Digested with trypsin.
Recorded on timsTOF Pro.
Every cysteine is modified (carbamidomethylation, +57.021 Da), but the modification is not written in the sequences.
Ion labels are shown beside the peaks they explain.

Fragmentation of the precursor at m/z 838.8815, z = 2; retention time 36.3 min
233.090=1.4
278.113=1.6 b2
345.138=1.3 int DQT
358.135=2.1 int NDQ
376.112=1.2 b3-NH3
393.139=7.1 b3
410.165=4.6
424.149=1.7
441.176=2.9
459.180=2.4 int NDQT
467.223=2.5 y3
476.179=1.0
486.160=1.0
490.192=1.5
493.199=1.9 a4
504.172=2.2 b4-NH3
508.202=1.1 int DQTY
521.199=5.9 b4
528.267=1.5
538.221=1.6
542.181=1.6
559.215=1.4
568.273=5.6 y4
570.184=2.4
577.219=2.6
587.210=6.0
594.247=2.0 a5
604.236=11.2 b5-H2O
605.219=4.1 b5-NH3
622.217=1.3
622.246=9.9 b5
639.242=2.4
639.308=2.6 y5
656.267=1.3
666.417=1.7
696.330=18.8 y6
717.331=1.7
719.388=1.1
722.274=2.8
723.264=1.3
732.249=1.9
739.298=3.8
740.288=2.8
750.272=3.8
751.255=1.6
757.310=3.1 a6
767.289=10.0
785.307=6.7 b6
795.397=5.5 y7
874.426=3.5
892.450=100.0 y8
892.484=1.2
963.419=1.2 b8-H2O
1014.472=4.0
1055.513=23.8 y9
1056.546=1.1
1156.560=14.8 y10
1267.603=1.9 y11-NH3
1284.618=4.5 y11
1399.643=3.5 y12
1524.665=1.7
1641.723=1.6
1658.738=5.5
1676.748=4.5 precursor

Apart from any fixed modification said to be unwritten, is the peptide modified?
No, nothing to report.

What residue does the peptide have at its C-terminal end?
Arginine, i.e. R.

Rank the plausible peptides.
1. YNDQTYPVGATYER, 99%